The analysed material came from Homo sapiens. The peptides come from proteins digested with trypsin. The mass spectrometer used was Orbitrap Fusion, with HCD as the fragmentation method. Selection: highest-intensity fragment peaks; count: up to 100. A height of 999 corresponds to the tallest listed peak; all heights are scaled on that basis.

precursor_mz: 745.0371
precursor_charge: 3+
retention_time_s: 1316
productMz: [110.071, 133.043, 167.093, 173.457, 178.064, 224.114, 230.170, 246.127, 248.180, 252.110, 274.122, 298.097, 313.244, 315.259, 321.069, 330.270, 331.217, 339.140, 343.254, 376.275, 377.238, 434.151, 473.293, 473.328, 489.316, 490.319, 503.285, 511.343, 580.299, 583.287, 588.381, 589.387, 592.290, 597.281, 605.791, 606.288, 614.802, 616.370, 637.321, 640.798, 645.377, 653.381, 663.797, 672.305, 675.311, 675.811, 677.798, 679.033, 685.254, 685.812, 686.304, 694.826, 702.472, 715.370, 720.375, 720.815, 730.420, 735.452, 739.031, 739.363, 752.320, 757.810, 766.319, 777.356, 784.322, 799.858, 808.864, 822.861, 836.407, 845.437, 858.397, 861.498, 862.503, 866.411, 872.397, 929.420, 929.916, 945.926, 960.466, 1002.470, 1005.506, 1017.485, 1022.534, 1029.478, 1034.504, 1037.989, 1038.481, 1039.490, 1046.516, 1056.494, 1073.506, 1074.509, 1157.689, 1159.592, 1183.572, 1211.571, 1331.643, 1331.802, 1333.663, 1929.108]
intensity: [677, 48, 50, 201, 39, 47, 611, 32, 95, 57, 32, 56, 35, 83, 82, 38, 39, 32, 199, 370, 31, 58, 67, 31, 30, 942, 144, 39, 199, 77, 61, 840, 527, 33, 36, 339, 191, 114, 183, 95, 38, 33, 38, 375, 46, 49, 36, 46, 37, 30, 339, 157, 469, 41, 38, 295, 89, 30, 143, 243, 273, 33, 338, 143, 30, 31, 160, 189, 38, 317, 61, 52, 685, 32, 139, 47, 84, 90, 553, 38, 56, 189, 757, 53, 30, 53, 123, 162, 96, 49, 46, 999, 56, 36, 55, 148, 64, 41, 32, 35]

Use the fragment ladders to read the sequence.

Precursor: m/z 745.0371; charge: 3+; neutral mass: 2232.089 Da.

y series, read from the C-terminus, beginning at water plus a proton (19.018):
y1 376.275: +357.257 = K(+229.16)
y2 490.319: +114.044 = N
y3 589.387: +99.068 = V
y4 702.472: +113.085 = L/I
y5 862.503: +160.031 = C(+57.02)
y6 1022.534: +160.031 = C(+57.02)
y7 1159.592: +137.058 = H
Final y -> MH+: 1073.50 = an unassigned stretch

b series read N-terminus first; origin at a proton (1.007):
b1 343.254: +342.247 = L/I with the terminal +229.16
b2 503.285: +160.031 = C(+57.02)
b3 616.370: +113.085 = L/I
b5 845.437: +229.067 = perhaps D + N (order unknown)
b6 960.466: +115.029 = D
b7 1017.485: +57.019 = G
b8 1074.509: +57.024 = G
b9 1211.571: +137.062 = H

Combined: [TMT6plex]-LC[Carbamidomethyl]L{229.067}DGGHC[Carbamidomethyl]C[Carbamidomethyl]LVNK[TMT6plex]. These steps give only the mass of each gap. L is written for L/I.

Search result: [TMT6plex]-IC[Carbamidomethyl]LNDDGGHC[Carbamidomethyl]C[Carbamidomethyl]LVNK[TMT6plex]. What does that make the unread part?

ND weighs 229.070, for the gap of 229.067.
Its calculated mass is 2232.086 Da, and the precursor gives 2232.089.

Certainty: secure, 99%
Peaks accounted for: 110.07 (immonium H); 133.04 (immonium C(cam)); 230.17 (cleaved tag); 246.13 (int. C[Carbamidomethyl]L-CO); 252.11 (int. GGH); 274.12 (int. C[Carbamidomethyl]L); 298.10 (int. HC[Carbamidomethyl]); 315.26 (a1); 321.07 (int. C[Carbamidomethyl]C[Carbamidomethyl]); 343.25 (b1); 376.28 (y1); 434.15 (int. C[Carbamidomethyl]C[Carbamidomethyl]L); 473.29 (y2-NH3); 490.32 (y2); 503.29 (b2); 580.30 (y7^2); 589.39 (y3); 597.28 (b9-H2O^2); 606.29 (b9^2); 616.37 (b3); 637.32 (y9^2); 686.30 (b10^2); 702.47 (y4); 739.03 (p-H2O^3); 739.36 (p-NH3^3); 757.81 (b11-NH3^2); 766.32 (b11^2); 822.86 (b12^2); 845.44 (b5); 862.50 (y5); 872.40 (b13^2); 929.42 (b14^2); 929.92 (b14^2 isotope); 945.93 (y14^2); 960.47 (b6); 1005.51 (y6-NH3); 1017.49 (b7); 1022.53 (y6); 1046.52 (a8); 1056.49 (b8-H2O); 1074.51 (b8); 1159.59 (y7); 1183.57 (a9); 1211.57 (b9)